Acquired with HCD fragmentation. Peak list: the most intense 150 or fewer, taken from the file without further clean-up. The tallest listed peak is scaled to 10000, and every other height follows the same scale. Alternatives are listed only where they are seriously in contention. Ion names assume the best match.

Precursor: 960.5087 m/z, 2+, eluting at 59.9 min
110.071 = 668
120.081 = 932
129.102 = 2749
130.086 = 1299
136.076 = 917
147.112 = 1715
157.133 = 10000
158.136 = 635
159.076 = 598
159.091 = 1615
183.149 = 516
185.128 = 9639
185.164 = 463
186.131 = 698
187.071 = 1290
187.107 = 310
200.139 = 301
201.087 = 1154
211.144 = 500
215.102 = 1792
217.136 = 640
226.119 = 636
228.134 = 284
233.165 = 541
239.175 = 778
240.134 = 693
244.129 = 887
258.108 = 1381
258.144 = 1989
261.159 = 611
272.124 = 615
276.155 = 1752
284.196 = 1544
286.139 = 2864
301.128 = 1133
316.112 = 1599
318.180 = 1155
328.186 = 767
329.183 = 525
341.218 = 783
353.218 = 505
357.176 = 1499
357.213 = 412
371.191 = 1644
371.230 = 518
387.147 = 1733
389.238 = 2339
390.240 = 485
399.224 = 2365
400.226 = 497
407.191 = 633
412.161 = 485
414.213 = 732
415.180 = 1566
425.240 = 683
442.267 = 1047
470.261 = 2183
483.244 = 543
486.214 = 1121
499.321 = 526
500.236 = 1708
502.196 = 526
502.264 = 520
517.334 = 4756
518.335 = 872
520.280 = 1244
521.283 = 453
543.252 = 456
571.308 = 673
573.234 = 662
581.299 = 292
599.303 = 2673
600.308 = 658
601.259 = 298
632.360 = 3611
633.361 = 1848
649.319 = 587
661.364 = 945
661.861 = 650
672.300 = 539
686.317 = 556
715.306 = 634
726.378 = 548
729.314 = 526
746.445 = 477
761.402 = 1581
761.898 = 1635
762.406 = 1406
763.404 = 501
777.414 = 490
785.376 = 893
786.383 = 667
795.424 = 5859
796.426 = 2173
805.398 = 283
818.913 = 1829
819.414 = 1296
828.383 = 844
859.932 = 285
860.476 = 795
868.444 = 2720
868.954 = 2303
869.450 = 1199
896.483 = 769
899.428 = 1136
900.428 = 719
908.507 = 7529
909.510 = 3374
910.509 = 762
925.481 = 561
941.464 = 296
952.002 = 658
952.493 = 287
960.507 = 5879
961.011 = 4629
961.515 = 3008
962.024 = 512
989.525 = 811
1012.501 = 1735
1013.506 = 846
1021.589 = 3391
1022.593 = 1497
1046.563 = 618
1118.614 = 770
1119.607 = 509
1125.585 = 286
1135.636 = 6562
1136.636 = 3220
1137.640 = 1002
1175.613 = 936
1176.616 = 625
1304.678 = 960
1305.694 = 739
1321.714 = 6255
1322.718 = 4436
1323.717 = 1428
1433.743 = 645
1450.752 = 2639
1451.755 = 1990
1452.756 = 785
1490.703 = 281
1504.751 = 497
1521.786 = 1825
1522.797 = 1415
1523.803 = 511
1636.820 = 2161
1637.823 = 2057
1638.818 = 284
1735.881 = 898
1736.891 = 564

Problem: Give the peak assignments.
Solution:
ion	m/z
y1	147.112
y2	276.155
y3	389.238
y4	517.334
y5	632.360
y6	795.424
y7	908.507
y8	1021.589
y9	1135.636
y10	1321.714
y10^2	661.364
y11	1450.752
y12	1521.786
y12^2	761.402
y13	1636.820
y13^2	818.913
y14	1735.881
y14^2	868.444
b2	185.128
b3	284.196
b4	399.224
b5	470.261
b6	599.303
b7	785.376
b8	899.428
b9	1012.501
b10	1125.585
y1-18	129.102
y1-17	130.086
y2-18	258.144
y3-18	371.230
y4-18	499.321
y6-18	777.414
y9-17	1118.614
y10-17	1304.678
y14-17^2	859.932
a2	157.133
a5	442.267
a6	571.308
prec-17^2	952.002
prec^2	960.507
int(DA-28)	159.076
int(DA)	187.071
int(VD-28)	187.107
int(NI-28)	200.139
int(AE)	201.087
int(VD)	215.102
int(NI)	228.134
int(DK)	244.129
int(VDA)	286.139
int(WN)	301.128
int(DAE)	316.112
int(IVD)	328.186
int(NIL)	341.218
int(DKL)	357.213
int(ILY)	390.240
int(YDK)	407.191
int(WNI)	414.213
int(VDAE)	415.180
int(DAEW)	502.196
int(LYDK)	520.280
int(EWNI)	543.252
Y immonium	136.076
W immonium	159.091
a2 M+1	158.136
b2 M+1	186.131
b4 M+1	400.226
y4 M+1	518.335
int(LYDK) M+1	521.283
b6 M+1	600.308
y5 M+1	633.361
y10^2 M+1	661.861
y12^2 M+1	761.898
y12^2 M+2	762.406
b7 M+1	786.383
y6 M+1	796.426
y13^2 M+1	819.414
b8 M+1	900.428
y7 M+1	909.510
y7 M+2	910.509
prec^2 M+1	961.011
prec^2 M+2	961.515
prec^2 M+3	962.024
b9 M+1	1013.506
y8 M+1	1022.593
y9 M+1	1136.636
y9 M+2	1137.640
y10 M+1	1322.718
y10 M+2	1323.717
y11 M+1	1451.755
y11 M+2	1452.756
y12 M+1	1522.797
y12 M+2	1523.803
y13 M+1	1637.823
y13 M+2	1638.818
y14 M+1	1736.891

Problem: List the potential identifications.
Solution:
  AIVDAEWNILYDKLEK: confident, 99%

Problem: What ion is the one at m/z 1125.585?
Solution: The annotation at m/z 1125.585 is b10, which stands for the first 10 residues (AIVDAEWNIL), charge 1+.

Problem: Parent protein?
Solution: T-complex protein 1 subunit eta (CCT7, Q99832), residues 265 to 280.

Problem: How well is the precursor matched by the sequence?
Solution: Against the calculated m/z of 960.5093, the error is -0.6 ppm.

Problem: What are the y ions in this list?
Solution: y1, y2, y3, y4, y5, y6, y7, y8, y9, y10, y11, y12, y13 and y14.